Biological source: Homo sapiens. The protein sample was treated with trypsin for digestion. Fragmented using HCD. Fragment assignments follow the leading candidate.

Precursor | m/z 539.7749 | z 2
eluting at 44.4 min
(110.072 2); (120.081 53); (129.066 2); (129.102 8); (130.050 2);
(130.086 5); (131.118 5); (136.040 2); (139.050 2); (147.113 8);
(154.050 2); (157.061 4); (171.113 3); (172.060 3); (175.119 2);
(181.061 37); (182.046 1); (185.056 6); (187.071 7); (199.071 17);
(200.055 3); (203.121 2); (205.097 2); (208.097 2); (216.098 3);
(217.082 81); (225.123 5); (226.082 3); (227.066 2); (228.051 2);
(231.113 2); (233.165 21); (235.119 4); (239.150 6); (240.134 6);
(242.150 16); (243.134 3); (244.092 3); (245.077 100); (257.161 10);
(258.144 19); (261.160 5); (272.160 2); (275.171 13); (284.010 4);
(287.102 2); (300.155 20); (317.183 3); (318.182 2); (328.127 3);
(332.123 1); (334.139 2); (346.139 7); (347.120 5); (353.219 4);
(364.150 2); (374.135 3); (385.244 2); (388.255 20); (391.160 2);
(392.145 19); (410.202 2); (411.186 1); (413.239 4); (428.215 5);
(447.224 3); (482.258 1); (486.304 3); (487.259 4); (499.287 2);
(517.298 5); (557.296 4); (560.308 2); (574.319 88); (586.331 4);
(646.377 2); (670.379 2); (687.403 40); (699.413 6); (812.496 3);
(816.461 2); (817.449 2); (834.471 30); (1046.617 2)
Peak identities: 120.081 imm(F), 129.102 y1-H2O, 130.086 y1-NH3, 147.113 y1, 171.113 int(LG), 187.071 int(GE), 217.082 a2, 225.123 int(EL-H2O), 227.066 b2-H2O, 228.051 b2-NH3, 233.165 int(FL-CO), 242.150 int(LQ), 243.134 int(EL), 245.077 b2, 257.161 y2-H2O, 258.144 y2-NH3, 261.160 int(FL), 275.171 y2, 300.155 int(LGE), 318.182 int(FLG), 364.150 a3, 374.135 b3-H2O, 388.255 y3, 392.145 b3, 413.239 int(LGEL), 428.215 int(GELQ), 447.224 int(EFLG), 482.258 y8(2+), 499.287 y4-H2O, 517.298 y4, 557.296 y5-NH3, 574.319 y5, 670.379 y6-NH3, 687.403 y6, 816.461 y7-H2O, 817.449 y7-NH3, 834.471 y7
ID: N[Deamidated]EFLGELQK
How sure: 0.99
Chemical formula: C48H75N11O17
Calculated monoisotopic mass: 1077.5342 Da
Intensity explained: 76%
Backbone bonds with an ion: 8 of 8
Measured neutral mass: 1077.535 Da
Residues whose order the peaks leave open: none